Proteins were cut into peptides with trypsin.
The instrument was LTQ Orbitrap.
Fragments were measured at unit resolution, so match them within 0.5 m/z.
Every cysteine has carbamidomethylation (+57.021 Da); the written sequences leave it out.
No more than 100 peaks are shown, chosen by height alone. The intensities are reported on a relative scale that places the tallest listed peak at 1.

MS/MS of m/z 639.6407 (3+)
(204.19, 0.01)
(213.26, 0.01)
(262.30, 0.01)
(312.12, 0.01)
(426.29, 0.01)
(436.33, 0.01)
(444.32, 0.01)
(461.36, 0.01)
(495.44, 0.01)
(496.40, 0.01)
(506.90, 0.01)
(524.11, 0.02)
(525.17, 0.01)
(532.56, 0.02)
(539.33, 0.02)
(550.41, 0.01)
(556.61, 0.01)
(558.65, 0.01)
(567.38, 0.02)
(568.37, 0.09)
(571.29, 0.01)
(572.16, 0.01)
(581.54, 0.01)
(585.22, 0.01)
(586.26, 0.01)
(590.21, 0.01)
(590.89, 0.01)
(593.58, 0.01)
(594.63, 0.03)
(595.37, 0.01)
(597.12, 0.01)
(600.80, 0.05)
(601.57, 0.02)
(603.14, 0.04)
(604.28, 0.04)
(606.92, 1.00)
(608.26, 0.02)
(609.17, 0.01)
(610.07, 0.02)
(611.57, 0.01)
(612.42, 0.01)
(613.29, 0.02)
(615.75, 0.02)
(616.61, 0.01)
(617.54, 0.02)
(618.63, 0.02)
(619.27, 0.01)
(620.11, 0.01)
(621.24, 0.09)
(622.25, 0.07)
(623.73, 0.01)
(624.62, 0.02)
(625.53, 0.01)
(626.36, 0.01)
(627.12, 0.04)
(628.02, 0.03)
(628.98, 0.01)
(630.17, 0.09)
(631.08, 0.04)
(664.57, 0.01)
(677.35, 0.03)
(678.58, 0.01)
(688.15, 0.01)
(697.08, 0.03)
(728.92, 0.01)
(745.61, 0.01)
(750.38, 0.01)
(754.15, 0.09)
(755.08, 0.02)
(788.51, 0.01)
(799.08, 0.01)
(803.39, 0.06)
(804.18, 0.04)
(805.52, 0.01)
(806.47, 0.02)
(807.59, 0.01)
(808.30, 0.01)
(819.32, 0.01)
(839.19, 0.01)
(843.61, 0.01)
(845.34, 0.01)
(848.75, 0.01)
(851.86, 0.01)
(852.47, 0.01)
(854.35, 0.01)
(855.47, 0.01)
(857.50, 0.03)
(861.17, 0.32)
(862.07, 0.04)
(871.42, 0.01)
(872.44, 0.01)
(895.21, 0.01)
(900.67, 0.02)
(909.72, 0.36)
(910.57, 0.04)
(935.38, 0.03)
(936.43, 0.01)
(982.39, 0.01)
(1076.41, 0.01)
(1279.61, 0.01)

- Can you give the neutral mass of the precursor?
  1915.900 Da, from (m/z − 1.00728) × 3.

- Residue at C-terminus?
  Lysine (K).

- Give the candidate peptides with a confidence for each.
  VPDVNISEKEESEQEGK
Posterior probability: 99%
Alternatives: none

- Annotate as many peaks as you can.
  y9++ = 532.56 | y15-H2O+++ = 568.37 | y16+++ = 606.92 | b6-NH3 or b11++ = 621.24 | y6 = 677.35 | y12++ = 697.08 | y13++ = 754.15 | y14++ = 803.39 | b15++ = 857.50 | y15++ = 861.17 | y16++ = 909.72 | y8 = 935.38 | y8 13C = 936.43

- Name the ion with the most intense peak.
  The signal at m/z 606.92 is annotated y16+++: the last 16 residues (PDVNISEKEESEQEGK), charge 3+.

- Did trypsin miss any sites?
  The enzyme failed to cut after K9, giving a count of 1.